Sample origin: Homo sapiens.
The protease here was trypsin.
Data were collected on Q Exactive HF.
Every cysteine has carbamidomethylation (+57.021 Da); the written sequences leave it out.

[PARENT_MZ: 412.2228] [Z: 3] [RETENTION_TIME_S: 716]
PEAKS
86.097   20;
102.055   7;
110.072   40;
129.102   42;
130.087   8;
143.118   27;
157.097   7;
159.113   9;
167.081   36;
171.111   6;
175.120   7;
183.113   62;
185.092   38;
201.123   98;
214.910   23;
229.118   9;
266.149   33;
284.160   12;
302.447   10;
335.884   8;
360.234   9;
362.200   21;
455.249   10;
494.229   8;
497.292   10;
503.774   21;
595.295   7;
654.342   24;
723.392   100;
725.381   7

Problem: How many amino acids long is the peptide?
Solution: It contains 11 residues.

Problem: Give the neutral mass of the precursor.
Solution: Multiplying (m/z − 1.00728) by 3 gives a neutral mass of 1233.647 Da.

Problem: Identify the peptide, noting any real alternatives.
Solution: EVPSVPEHGRK
Certainty: confident

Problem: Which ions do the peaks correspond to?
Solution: a1 (102.055) | imm H (110.072) | y1-H2O (129.102) | y1-NH3 (130.087) | int. PS-CO (157.097) | int. PS-H2O (167.081) | int. PS (185.092) | a2 (201.123) | b2 (229.118) | int. VPS-H2O (266.149) | int. VPS (284.160) | y3 (360.234) | y6^2+ (362.200) | y8^2+ (455.249) | y4 (497.292) | y9^2+ (503.774) | y6 (723.392)

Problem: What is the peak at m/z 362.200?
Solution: That peak, m/z 362.200, is y6^2+: the last 6 residues (PEHGRK), charge 2+.

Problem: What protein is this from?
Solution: Alpha-2-macroglobulin (A2M, P01023), residues 886 to 896.